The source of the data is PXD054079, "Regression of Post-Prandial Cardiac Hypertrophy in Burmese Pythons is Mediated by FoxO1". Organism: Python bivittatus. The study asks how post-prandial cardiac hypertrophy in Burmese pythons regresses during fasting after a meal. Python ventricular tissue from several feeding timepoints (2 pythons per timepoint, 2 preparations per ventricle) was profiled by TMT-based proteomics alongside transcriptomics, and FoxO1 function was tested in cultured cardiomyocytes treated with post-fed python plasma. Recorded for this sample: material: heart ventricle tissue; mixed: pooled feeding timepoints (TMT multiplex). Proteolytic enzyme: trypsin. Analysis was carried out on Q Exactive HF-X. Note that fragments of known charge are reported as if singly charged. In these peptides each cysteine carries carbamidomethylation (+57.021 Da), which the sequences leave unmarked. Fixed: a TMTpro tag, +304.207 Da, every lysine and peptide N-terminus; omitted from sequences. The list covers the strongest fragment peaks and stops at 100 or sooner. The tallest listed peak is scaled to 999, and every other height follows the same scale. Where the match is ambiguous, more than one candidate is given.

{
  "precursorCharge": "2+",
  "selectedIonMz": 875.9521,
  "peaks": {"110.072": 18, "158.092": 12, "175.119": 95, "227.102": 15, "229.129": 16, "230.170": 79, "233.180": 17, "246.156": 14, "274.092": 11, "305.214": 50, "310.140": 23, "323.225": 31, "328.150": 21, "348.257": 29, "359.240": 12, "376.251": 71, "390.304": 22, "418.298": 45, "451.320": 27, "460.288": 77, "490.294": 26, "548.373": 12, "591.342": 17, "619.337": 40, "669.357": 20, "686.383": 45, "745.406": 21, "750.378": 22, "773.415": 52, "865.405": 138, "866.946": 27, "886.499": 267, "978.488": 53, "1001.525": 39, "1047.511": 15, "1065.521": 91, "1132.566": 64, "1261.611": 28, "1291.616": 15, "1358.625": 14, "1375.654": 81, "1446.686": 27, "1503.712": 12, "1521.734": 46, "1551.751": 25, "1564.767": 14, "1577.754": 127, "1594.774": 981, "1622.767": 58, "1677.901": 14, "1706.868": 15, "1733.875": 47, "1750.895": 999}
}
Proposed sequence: ANEMDISPETLAR
Match confidence: firm, 99%
Not ruled out: none
Backbone bonds with an ion: 11 of 12
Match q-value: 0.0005
Species: Python bivittatus
Order not shown by the fragments: P8-E9
Peak annotations: {"158.092": "y1-17", "175.119": "y1", "229.129": "y2-17", "246.156": "y2", "305.214": "whole tag", "310.140": "internal PET-18", "328.150": "internal PET", "348.257": "a1", "359.240": "y3", "376.251": "b1", "460.288": "y4", "490.294": "b2", "591.342": "a3", "619.337": "b3", "669.357": "y6-17", "686.383": "y6", "750.378": "b4", "773.415": "y7", "865.405": "b5", "866.946": "precursor-18^2", "886.499": "y8", "978.488": "b6", "1001.525": "y9", "1047.511": "b7-18", "1065.521": "b7", "1132.566": "y10", "1261.611": "y11", "1291.616": "b9", "1358.625": "y12-17", "1375.654": "y12", "1750.895": "precursor"}